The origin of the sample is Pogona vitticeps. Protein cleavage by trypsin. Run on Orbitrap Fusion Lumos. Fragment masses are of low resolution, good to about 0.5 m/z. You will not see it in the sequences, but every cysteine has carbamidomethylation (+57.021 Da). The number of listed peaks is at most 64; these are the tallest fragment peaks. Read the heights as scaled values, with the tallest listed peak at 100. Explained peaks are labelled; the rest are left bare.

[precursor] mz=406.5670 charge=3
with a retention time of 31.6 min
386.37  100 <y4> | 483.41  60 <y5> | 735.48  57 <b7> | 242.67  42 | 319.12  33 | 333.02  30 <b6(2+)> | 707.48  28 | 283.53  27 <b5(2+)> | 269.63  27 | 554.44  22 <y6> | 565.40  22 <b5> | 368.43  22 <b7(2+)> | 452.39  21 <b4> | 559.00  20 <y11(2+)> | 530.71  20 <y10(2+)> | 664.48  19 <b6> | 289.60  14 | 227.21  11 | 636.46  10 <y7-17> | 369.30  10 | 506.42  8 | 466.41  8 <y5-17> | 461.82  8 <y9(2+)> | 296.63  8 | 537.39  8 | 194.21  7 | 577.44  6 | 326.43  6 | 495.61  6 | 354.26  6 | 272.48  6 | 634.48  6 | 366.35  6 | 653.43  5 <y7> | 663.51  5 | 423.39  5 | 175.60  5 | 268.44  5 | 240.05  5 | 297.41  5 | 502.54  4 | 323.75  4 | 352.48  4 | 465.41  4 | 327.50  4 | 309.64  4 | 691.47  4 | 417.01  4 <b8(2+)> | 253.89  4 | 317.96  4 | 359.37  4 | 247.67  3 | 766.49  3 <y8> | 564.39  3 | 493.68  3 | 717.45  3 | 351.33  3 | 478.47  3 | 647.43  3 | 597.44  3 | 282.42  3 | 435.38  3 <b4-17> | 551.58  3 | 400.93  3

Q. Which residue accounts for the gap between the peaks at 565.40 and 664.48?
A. Between the peaks lies a gap of 99.08, matching valine (V), for which the residue mass is 99.07.

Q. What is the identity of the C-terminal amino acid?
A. Arginine, i.e. R.

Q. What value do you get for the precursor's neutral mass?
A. Using (m/z − 1.00728) × 3, the mass is 1216.679 Da.

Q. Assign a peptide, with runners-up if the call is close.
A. TGHRIVAPPGGR
How sure: very high